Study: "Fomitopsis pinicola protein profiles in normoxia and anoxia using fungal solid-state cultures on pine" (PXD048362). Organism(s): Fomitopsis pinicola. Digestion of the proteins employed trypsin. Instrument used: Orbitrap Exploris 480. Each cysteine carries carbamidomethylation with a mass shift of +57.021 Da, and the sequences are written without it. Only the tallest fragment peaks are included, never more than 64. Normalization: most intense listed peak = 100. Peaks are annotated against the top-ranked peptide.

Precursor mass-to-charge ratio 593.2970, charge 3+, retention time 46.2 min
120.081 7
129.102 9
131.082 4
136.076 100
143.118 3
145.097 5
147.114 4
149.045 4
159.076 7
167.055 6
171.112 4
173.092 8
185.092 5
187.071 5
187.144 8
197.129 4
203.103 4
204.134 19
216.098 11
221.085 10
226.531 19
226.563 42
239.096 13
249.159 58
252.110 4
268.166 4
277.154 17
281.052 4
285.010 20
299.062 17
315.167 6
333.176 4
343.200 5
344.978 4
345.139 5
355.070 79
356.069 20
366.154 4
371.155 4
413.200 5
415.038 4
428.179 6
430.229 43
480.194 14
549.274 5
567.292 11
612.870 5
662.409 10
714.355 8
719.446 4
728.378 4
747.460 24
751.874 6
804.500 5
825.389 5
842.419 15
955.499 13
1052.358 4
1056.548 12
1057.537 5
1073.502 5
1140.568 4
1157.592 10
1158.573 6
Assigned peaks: 136.076 is immonium Y, 249.159 is a2, 430.229 is y4, 204.134 is y2, 277.154 is b2, 842.419 is y7, 955.499 is y8, 1056.548 is y9, 216.098 is internal TGG, 567.292 is y5, 1157.592 is y10, 129.102 is y1-18, 714.355 is y6, 120.081 is immonium F, 159.076 is internal TG, 315.167 is y3-18, 413.200 is y4-17, 549.274 is y5-18, 825.389 is y7-17, 187.071 is internal GE, 343.200 is internal TLQ, 345.139 is internal TGGE, 185.092 is internal TT-18, 147.114 is y1, 203.103 is internal TT, 333.176 is y3, 131.082 is internal TG-28, 1140.568 is y10-17
Peptide candidates: {"YLTGGETTLQFHPEGK": "99%"}
Chemical formula: C80H120N20O26; Theoretical neutral mass: 1776.8683 Da; Mass error: +0.5 ppm; Matched intensity: 50%; Protein match: Lysine--tRNA ligase (FOMPIDRAFT_1025114, S8DX32); Residues the ladder does not order: Y1-L2, T3-E6